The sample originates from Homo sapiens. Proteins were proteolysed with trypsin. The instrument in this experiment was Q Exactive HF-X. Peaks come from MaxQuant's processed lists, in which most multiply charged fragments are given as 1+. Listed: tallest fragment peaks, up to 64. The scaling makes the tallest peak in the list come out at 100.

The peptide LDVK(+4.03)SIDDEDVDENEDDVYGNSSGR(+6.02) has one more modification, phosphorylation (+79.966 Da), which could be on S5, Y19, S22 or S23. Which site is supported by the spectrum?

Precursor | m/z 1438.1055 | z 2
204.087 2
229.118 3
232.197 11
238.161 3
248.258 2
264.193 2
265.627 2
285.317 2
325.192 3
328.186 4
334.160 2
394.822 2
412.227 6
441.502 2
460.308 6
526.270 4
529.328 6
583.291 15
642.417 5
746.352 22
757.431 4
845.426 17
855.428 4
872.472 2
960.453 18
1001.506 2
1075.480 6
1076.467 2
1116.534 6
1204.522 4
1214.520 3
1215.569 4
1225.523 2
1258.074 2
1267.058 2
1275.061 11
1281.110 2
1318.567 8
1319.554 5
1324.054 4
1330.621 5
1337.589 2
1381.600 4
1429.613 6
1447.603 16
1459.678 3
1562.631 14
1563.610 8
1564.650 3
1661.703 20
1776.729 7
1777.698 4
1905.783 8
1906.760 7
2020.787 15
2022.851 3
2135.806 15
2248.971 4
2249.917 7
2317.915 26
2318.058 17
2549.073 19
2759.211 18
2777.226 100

The signal assigned to y_7 at 746.352, y_9 at 960.453 and y_15 at 1661.703 is compatible with S5 and not with Y19. Looking at y_7 at 746.352, y_9 at 960.453 and y_15 at 1661.703, the match is with S5, not with S22. Modification at S5 explains y_7 at 746.352, y_9 at 960.453 and y_15 at 1661.703; modification at S23 does not. The modification is assigned to S5: LDVK(+4.03)S(+79.97)IDDEDVDENEDDVYGNSSGR(+6.02).

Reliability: 99%
Assigned peaks: 229.118 is b_2, 232.197 is int. VK(+4.03), 238.161 is y_2, 325.192 is y_3, 328.186 is b_3, 412.227 is y_4, 460.308 is b_4, 526.270 is y_5, 529.328 is b_5-H3PO4, 583.291 is y_6, 642.417 is b_6-H3PO4, 746.352 is y_7, 757.431 is b_7-H3PO4, 845.426 is y_8, 855.428 is b_7, 872.472 is b_8-H3PO4, 960.453 is y_9, 1001.506 is b_9-H3PO4, 1075.480 is y_10, 1116.534 is b_10-H3PO4, 1204.522 is y_11, 1214.520 is b_10, 1225.523 is y_22-H3PO4++, 1275.061 is y_23-H3PO4++, 1318.567 is y_12, 1319.554 is b_23++, 1324.054 is y_23++, 1330.621 is b_12-H3PO4, 1429.613 is precursor-NH3++, 1447.603 is y_13, 1459.678 is b_13-H3PO4, 1562.631 is y_14, 1661.703 is y_15, 1776.729 is y_16, 1905.783 is y_17, 2020.787 is y_18, 2135.806 is y_19, 2317.915 is y_21-H3PO4